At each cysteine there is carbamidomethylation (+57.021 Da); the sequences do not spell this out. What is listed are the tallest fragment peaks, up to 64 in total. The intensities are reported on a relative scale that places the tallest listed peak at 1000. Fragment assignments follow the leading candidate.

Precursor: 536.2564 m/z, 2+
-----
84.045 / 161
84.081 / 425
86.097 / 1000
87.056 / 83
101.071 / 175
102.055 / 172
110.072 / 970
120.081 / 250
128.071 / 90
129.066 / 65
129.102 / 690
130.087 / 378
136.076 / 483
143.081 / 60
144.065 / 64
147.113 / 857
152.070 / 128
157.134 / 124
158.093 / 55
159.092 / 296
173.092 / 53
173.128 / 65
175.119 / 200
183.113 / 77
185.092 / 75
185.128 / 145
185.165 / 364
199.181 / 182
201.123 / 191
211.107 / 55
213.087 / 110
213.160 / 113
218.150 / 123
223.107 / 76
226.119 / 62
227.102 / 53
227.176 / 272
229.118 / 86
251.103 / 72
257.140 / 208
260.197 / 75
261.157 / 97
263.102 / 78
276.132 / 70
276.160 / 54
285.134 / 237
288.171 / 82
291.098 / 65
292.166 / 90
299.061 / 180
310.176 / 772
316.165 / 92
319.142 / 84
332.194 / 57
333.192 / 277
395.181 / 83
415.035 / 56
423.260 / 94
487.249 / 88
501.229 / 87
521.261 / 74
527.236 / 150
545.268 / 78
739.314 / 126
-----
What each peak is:
y1 +K: 147.11
y2 +W: 333.19
y4 +PD: 545.27
b2 +HF: 285.13
b4 +QN: 527.24
b6 +PD: 739.31
y1-H2O: 129.10
y1-NH3: 130.09
y2-NH3: 316.17
b3-H2O: 395.18
a2: 257.14
imm. Q-NH3: 84.05
imm. K-NH3: 84.08
imm. N: 87.06
imm. Q: 101.07
imm. H: 110.07
imm. F: 120.08
imm. W: 159.09
Putative peptide: HFQNPDWK 98%
Molecular formula: C50H66N14O13
Calculated mass: 1070.4934 Da
Mass error: +4.5 ppm
Intensity explained: 45%
Protein match: Importin N-terminal domain-containing protein (imb-1, Q9BIB8)
Taxon: Caenorhabditis elegans

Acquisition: The study covers Caenorhabditis elegans and Homo sapiens. The digest was prepared with trypsin. How were the spectra acquired? On Q Exactive HF, using HCD.